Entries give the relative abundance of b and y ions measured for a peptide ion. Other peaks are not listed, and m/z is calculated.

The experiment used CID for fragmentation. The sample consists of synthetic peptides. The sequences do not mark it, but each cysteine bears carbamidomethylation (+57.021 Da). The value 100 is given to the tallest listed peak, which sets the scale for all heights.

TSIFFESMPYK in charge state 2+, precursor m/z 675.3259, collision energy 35
```
189.087; 0.2 = b2
302.171; 13.9 = b3
310.176; 4.2 = y2
313.154; 2.1 = y5(2+)
407.229; 77.9 = y3
449.239; 14.2 = b4
451.210; 0.9 = y7(2+)
524.744; 2.1 = y8(2+)
538.269; 54.1 = y4
581.286; 25.6 = y9(2+)
596.308; 8.4 = b5
625.301; 44.0 = y5
725.350; 7.1 = b6
754.344; 55.8 = y6
812.383; 13.2 = b7
901.412; 96.7 = y7
943.423; 17.0 = b8
1040.476; 1.9 = b9
1048.481; 100.0 = y8
1161.565; 25.8 = y9
1203.539; 5.9 = b10
1248.597; 1.0 = y10
```

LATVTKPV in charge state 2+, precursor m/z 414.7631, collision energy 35
```
185.128; 40.1 = b2
215.139; 52.2 = y2
272.179; 0.2 = y5(2+)
286.176; 14.2 = b3
322.703; 31.2 = y6(2+)
343.234; 7.1 = y3
356.224; 7.0 = b7(2+)
358.221; 1.2 = y7(2+)
385.245; 13.8 = b4
444.282; 35.1 = y4
486.292; 8.4 = b5
543.350; 16.2 = y5
614.387; 45.2 = b6
644.398; 100.0 = y6
711.440; 0.5 = b7
715.435; 4.2 = y7
```

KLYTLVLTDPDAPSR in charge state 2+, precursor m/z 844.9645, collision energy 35
```
242.186; 0.3 = b2
262.151; 0.2 = y2
359.204; 5.1 = y3
379.177; 0.3 = y7(2+)
405.250; 3.0 = b3
416.271; 0.2 = b7(2+)
429.701; 0.4 = y8(2+)
430.241; 53.6 = y4
486.243; 0.7 = y9(2+)
506.297; 2.2 = b4
524.308; 0.2 = b9(2+)
545.268; 1.7 = y5
592.320; 0.8 = y11(2+)
619.381; 13.3 = b5
630.348; 0.2 = b11(2+)
642.321; 100.0 = y6
714.393; 0.8 = b13(2+)
718.450; 24.3 = b6
724.375; 0.5 = y13(2+)
757.348; 18.2 = y7
831.534; 22.5 = b7
858.395; 25.4 = y8
932.582; 15.7 = b8
971.479; 49.3 = y9
1047.609; 64.1 = b9
1070.548; 38.9 = y10
1144.661; 0.6 = b10
1183.632; 10.3 = y11
1259.688; 21.8 = b11
1284.679; 9.3 = y12
1330.725; 4.8 = b12
1427.778; 0.1 = b13
1447.743; 8.4 = y13
1514.810; 1.0 = b14
1560.827; 2.7 = y14
```